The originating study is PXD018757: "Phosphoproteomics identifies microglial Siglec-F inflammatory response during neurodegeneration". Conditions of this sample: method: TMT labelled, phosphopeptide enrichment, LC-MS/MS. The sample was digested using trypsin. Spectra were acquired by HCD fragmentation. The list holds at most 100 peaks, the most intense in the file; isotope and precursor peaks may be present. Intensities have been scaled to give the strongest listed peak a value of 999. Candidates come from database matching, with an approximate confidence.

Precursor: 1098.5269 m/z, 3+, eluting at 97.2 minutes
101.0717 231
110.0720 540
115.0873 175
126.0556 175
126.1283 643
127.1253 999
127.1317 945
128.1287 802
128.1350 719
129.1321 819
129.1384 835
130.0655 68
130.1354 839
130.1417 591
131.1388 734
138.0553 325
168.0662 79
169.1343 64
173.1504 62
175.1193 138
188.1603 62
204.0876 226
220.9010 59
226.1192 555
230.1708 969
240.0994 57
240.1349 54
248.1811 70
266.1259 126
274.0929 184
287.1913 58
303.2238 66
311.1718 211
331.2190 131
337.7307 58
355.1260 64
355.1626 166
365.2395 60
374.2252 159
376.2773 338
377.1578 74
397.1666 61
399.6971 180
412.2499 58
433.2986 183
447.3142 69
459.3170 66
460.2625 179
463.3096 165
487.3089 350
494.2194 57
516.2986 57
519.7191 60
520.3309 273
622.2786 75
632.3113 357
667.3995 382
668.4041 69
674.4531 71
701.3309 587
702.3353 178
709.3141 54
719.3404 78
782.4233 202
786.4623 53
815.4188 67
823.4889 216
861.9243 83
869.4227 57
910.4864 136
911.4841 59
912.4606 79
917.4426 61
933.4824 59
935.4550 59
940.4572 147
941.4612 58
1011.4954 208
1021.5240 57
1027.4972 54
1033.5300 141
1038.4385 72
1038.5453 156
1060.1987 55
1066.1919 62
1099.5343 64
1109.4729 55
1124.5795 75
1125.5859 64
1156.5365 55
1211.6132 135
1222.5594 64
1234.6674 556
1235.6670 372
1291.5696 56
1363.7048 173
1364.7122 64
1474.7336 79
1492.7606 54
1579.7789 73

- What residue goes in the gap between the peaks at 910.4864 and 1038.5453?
  The residue mass of glutamine (Q) is 128.0586, which matches the gap of 128.0589.

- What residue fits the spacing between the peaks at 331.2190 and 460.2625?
  They sit 129.0435 apart, and that matches glutamate (E) (residue mass 129.0426).

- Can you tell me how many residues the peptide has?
  26 residues long.

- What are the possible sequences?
  [TMT6plex]-TEGDS[Phospho]PAAALSPQMHQEPVQQDFSGK[TMT6plex]
Certainty: very strong
Runners-up: none

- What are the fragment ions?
  376.2773 = y1; 433.2986 = y2; 520.3309 = y3; 667.3995 = y4; 782.4233 = y5; 910.4864 = y6; 1038.5453 = y7; 1234.6674 = y9; 1363.7048 = y10; 331.2190 = b1; 460.2625 = b2; 632.3113 = b4; 1038.4385 = b8; 1109.4729 = b9; 1222.5594 = b10; 1021.5240 = y7-NH3; 1474.7336 = y11-NH3; 935.4550 = y14-H2O²⁺; 1027.4972 = y16-H2O²⁺; 701.3309 = b5-H3PO4; 869.4227 = b7-H3PO4; 940.4572 = b8-H3PO4; 1011.4954 = b9-H3PO4; 1124.5795 = b10-H3PO4; 1211.6132 = b11-H3PO4; 1291.5696 = b11-H2O; 303.2238 = a1; 226.1192 = internal PQ; 240.1349 = internal PAA; 266.1259 = internal HQ; 311.1718 = internal PAAA; 355.1626 = internal QEP; 397.1666 = internal QMH; 494.2194 = internal PQMH; 622.2786 = internal PQMHQ; 101.0717 = immonium Q; 110.0720 = immonium H; 230.1708 = intact tag; 126.1283 = tag reporter; 127.1253 = tag reporter; 127.1317 = tag reporter; 128.1287 = tag reporter; 128.1350 = tag reporter; 129.1321 = tag reporter; 129.1384 = tag reporter; 130.1354 = tag reporter; 130.1417 = tag reporter; 131.1388 = tag reporter; 668.4041 = y4+i; 702.3353 = b5-H3PO4+i; 911.4841 = y6+i; 941.4612 = b8-H3PO4+i; 1125.5859 = b10-H3PO4+i; 1235.6670 = y9+i; 1364.7122 = y10+i

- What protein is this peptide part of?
  Ankyrin-2 (Ank2, Q8C8R3), residues 3682 to 3707.

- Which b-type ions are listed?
  b1, b2, b4, b8, b9 and b10.

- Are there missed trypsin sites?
  Missed sites: 0.

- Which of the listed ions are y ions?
  y1, y2, y3, y4, y5, y6, y7, y9 and y10.